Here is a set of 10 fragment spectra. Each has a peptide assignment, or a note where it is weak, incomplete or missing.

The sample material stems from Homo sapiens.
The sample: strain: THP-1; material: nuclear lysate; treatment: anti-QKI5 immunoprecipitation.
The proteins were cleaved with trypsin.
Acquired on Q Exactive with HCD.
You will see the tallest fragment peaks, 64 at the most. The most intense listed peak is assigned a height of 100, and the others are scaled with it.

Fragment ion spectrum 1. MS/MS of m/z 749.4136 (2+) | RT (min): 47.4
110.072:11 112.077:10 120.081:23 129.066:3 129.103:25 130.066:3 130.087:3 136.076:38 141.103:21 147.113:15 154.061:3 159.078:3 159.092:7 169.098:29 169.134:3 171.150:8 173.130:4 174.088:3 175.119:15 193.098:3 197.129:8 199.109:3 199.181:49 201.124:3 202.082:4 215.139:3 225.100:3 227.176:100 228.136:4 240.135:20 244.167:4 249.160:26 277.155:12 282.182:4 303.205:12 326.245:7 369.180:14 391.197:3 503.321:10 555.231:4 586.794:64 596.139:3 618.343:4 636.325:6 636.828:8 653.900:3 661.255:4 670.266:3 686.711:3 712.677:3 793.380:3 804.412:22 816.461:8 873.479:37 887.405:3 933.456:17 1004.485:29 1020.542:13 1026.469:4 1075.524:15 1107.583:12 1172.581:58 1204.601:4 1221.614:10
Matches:
* LLVPAAEGEDSLK[Formyl]K (probable, 90%)
Formula: C66H112N16O23 | Order not shown by the fragments: G8-E9, S11-L12
What each peak is:
y1 147.113
y2 303.205
y4 503.321
y5 618.343
y7 804.412
y8 933.456
y9 1004.485
y10 1075.524
y11 1172.581
y11²⁺ 586.794
y12²⁺ 636.325
b2 227.176
b3 326.245
y1-H2O 129.103
y1-NH3 130.087
a2 199.181
int PA-CO 141.103
int PA 169.098
int VP-CO 169.134
int SL-CO 173.130
int VP 197.129
int SL 201.124
int PAA 240.135
int PAAE 369.180
y12²⁺ 13C 636.828

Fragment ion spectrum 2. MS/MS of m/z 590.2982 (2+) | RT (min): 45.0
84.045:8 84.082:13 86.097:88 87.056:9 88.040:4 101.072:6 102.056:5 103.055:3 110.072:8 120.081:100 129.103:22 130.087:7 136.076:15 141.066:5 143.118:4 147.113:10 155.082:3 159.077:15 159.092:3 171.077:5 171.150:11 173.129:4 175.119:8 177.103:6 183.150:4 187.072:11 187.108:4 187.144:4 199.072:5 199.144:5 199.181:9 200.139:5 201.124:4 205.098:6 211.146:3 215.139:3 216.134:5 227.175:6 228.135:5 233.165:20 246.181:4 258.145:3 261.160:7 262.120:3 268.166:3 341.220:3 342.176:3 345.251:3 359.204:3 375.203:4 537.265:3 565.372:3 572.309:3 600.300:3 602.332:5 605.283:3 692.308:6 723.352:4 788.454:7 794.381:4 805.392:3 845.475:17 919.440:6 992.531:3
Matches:
* LFNLSKEDDV (possible, 55%)
What each peak is:
y5 605.283
y6 692.308
y7 805.392
y8 919.440
b2 261.160
b3 375.203
a2 233.165
int LS-CO 173.129
int NL-CO 200.139
int LS 201.124
int SK 216.134
int NL 228.135
int KE 258.145
int FN 262.120
imm. E-H2O 84.045
imm. K-NH3 84.082
imm. L/I 86.097
imm. N 87.056
imm. D 88.040
imm. E 102.056
imm. F 120.081

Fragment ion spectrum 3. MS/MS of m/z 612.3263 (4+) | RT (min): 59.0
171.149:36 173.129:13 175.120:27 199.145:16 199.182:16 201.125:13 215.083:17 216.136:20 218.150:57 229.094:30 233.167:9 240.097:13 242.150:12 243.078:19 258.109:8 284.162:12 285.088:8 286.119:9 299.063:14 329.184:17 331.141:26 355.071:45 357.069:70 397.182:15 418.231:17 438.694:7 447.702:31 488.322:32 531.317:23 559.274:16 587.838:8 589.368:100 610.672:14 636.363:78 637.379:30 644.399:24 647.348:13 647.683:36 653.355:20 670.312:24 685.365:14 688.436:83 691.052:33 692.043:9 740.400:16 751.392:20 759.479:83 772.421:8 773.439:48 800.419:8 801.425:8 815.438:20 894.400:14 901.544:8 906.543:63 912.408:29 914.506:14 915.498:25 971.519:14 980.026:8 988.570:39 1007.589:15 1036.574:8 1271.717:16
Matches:
* [Carbamidomethyl]-NGFIQSLKDDPSVSKEILAEAK (possible, 60%)
What each peak is:
y2 218.150
y4 418.231
y5 531.317
y6 644.399
y7 773.439
y8 901.544
y9 988.570
y11²⁺ 587.838
y12 1271.717
y12²⁺ 636.363
y14²⁺ 751.392
y15²⁺ 815.438
y17²⁺ 915.498
y17³⁺ 610.672
y18³⁺ 653.355
y19³⁺ 691.052
b2 229.094
y2-NH3 201.125
y3-H2O 329.184
y13-NH3²⁺ 685.365
int PSV 284.162

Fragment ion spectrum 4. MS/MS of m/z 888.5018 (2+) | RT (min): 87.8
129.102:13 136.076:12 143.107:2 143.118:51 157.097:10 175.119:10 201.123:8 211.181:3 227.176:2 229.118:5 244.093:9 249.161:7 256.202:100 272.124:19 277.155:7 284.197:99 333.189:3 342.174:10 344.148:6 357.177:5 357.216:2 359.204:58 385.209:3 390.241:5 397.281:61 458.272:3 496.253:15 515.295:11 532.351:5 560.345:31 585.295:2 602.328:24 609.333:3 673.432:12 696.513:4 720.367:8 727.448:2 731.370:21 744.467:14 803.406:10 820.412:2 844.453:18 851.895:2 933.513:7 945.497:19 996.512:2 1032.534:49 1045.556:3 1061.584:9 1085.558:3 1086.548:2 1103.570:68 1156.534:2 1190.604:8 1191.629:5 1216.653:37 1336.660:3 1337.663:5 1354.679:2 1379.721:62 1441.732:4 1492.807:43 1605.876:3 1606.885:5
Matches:
* [Carbamidomethyl]-LLIYKASQSISGVPSR (likely, 65%)
* [Carbamidomethyl]-LLIKYASQSISGVPSR (unlikely, 10%)
What each peak is, taking the likeliest candidate:
y1 175.119
y3 359.204
y4 458.272
y5 515.295
y6 602.328
y12 1216.653
y13 1379.721
y14 1492.807
y15 1605.876
b2 284.197
b3 397.281
b4 560.345
b9 1061.584
y3-NH3 342.174
y6-NH3 585.295
a1 143.118
a2 256.202
a4 532.351
int GV-CO 129.102
int GV 157.097
int SI 201.123
int LI 227.176
int IY-CO 249.161
int IY 277.155
int ISGV 357.216
int LIY 390.241
imm. Y 136.076
y15 13C 1606.885

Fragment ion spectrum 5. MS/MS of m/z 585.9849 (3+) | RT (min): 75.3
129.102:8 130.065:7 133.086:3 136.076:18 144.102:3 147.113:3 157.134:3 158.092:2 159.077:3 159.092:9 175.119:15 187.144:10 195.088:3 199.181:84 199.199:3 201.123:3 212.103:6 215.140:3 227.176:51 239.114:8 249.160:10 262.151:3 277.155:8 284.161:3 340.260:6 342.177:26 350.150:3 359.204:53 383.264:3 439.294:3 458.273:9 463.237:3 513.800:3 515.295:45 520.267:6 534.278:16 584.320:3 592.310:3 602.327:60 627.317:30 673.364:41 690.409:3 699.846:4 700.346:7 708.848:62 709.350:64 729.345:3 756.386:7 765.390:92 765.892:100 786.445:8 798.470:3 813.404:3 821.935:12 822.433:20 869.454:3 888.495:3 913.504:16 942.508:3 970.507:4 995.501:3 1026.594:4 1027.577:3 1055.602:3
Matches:
* LLIY[Phospho]KASTLASGVPSR (possible, 50%)
* LLIYKAS[Phospho]TLASGVPSR (possible, 45%)
What each peak is, taking the likeliest candidate:
y1 175.119
y2 262.151
y3 359.204
y4 458.273
y5 515.295
y6 602.327
y7 673.364
y8 786.445
y13²⁺ 708.848
y14²⁺ 765.390
y15²⁺ 821.935
b2 227.176
b3 340.260
b7 869.454
b8 970.507
y1-NH3 158.092
y3-NH3 342.177
y6-H2O 584.320
y13-H2O²⁺ 699.846
y14-H2O²⁺ 756.386
a2 199.181
a8 942.508
int AS 159.077
int TL-CO 187.144
int TL 215.140
int VPS 284.161
imm. Y 136.076
y13-H2O²⁺ 13C 700.346
y13²⁺ 13C 709.350
y14²⁺ 13C 765.892
y15²⁺ 13C 822.433

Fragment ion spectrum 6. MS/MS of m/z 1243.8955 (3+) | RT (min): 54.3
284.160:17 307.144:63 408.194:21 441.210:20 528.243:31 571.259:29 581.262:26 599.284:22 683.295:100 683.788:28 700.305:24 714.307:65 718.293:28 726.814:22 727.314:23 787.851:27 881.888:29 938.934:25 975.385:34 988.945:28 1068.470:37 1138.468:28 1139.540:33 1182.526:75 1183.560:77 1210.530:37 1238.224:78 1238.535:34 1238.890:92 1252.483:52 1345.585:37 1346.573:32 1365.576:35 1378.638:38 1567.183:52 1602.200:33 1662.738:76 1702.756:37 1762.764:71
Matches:
* TPQNSADC[Carbamidomethyl]TYNLSSTLTLTSTQYNSH[Oxidation]KEYTC[Carbamidomethyl]K (likely, 70%)
What each peak is:
y2 307.144
y3 408.194
y4 571.259
y5 700.305
y8 1068.470
y9 1182.526
y10 1345.585
y12²⁺ 787.851
y14 1762.764
y14²⁺ 881.888
y16²⁺ 988.945
y19²⁺ 1139.540
b4 441.210
b5 528.243
b6 599.284
b7 714.307
b9 975.385
b10 1138.468
b11 1252.483
b12 1365.576
b6-H2O 581.262
precursor-NH3³⁺ 1238.224

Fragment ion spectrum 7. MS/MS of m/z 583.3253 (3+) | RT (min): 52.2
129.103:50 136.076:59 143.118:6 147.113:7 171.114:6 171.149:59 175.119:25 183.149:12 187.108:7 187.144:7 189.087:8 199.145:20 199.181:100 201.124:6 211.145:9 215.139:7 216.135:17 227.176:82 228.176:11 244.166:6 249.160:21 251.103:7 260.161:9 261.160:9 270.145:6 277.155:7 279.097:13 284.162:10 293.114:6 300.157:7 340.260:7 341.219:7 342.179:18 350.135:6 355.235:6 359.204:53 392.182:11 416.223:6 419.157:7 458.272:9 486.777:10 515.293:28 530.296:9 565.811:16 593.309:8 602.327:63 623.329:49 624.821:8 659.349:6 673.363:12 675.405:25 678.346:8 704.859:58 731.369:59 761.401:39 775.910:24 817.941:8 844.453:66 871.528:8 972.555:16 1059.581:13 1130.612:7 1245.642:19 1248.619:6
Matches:
* LLIYKAS[Formyl]SLESGVPSR (possible, 40%)
* LLIYKASS[Formyl]LESGVPSR (possible, 40%)
What each peak is, taking the likeliest candidate:
y1 175.119
y3 359.204
y4 458.272
y5 515.293
y6 602.327
y7 731.369
y8 844.453
y12 1245.642
y12²⁺ 623.329
y13²⁺ 704.859
y14²⁺ 761.401
y15²⁺ 817.941
b2 227.176
b3 340.260
y3-NH3 342.179
a2 199.181
int SL 201.124
int IY-CO 249.160
int IY 277.155
int VPS 284.162
imm. Y 136.076
b2 13C 228.176

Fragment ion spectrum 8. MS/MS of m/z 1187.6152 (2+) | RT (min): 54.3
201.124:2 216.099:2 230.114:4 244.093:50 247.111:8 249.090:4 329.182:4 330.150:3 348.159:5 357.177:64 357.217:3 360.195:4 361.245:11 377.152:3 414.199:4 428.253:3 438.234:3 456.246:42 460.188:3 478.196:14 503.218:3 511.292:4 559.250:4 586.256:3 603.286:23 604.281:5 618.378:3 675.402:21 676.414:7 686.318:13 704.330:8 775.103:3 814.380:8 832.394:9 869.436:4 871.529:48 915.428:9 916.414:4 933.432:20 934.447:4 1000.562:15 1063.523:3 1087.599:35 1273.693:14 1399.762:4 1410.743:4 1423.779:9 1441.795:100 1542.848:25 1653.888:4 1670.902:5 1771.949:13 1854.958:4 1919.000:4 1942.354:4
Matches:
* [Carbamidomethyl]-ADIVM[Oxidation]TQTPASVSEPVGGTVTIK (likely, 70%)
What each peak is:
y3 361.245
y6 618.378
y7 675.402
y9 871.529
y10 1000.562
y11 1087.599
y13 1273.693
y15 1441.795
y16 1542.848
y17 1670.902
y18 1771.949
y19 1919.000
b2 244.093
b3 357.177
b4 456.246
b5 603.286
b6 704.330
b7 832.394
b8 933.432
y15-H2O 1423.779
y17-NH3 1653.888
b4-H2O 438.234
b6-H2O 686.318
b7-H2O 814.380
b8-CH4SO 869.436
b8-H2O 915.428
b8-NH3 916.414
a2 216.099
a3 329.182
a4 428.253
int TV 201.124
int TQ 230.114
int VM[Oxidation] 247.111
int M[Oxidation]T 249.090
int VM[Oxidation]T-H2O 330.150
int VM[Oxidation]T 348.159
int IVM[Oxidation] 360.195
int M[Oxidation]TQ 377.152
int M[Oxidation]TQT 478.196
int PVGGTV 511.292

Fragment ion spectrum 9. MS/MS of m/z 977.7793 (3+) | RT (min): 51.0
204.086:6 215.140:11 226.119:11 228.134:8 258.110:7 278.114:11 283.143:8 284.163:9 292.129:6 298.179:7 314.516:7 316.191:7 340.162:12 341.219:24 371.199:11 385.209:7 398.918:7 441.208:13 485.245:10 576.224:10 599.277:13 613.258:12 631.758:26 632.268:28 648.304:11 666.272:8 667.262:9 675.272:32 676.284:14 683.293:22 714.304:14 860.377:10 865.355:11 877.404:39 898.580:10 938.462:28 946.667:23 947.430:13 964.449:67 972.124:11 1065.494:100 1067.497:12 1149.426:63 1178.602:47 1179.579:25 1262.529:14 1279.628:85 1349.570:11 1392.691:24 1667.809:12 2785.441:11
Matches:
* PQNSADC[Carbamidomethyl]TYNLSSTLTLTSTQYNSHK (confident, 99%)
Formula: C122H191N35O47S | Order not shown by the fragments: P1-Q2, S4-D6, C7-L11, S12-T14, T20-Q21, S24-K26
What each peak is:
y3 371.199
y4 485.245
y5 648.304
y7 877.404
y8 964.449
y9 1065.494
y10 1178.602
y11 1279.628
y12 1392.691
y15 1667.809
b2 226.119
b3 340.162
b6 613.258
y7-NH3 860.377
y8-NH3 947.430
precursor-NH3³⁺ 972.124
int TL 215.140
int NL 228.134
int YN 278.114
int QY 292.129

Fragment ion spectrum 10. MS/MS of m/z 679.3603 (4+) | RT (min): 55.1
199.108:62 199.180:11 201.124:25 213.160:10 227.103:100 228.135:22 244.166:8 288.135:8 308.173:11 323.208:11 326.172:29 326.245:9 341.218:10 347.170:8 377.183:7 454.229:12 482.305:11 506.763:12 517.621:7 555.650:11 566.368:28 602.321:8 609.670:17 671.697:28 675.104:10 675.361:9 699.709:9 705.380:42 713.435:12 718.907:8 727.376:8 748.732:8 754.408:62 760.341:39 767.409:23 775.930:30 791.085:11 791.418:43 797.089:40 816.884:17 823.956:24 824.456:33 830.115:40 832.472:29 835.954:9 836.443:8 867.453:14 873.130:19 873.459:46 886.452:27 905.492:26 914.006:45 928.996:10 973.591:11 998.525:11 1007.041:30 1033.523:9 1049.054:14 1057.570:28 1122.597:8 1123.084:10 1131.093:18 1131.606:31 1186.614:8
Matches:
* PEVQFTWYINNEQVRTARPPLR (confident, 99%)
Formula: C123H188N36O34 | Order not shown by the fragments: N11-R18, P19-R22
What each peak is:
y4 482.305
y12²⁺ 718.907
y13²⁺ 775.930
y13³⁺ 517.621
y14²⁺ 832.472
y15²⁺ 914.006
y15³⁺ 609.670
y16²⁺ 1007.041
y16³⁺ 671.697
y17²⁺ 1057.570
y17³⁺ 705.380
y18²⁺ 1131.093
y18³⁺ 754.408
y19³⁺ 797.089
y20³⁺ 830.115
y21³⁺ 873.130
b2 227.103
b3 326.172
b4 454.229
y13-NH3²⁺ 767.409
y14-NH3²⁺ 823.956
y15-NH3²⁺ 905.492
y16-NH3²⁺ 998.525
y17-NH3²⁺ 1049.054
y18-NH3²⁺ 1122.597
y19-NH3²⁺ 1186.614
a2 199.108
precursor-NH3⁴⁺ 675.104
int VQ 228.135
int TW 288.135
int QFT 377.183
precursor-NH3⁴⁺ 13C 675.361
y14-NH3²⁺ 13C 824.456
y21³⁺ 13C 873.459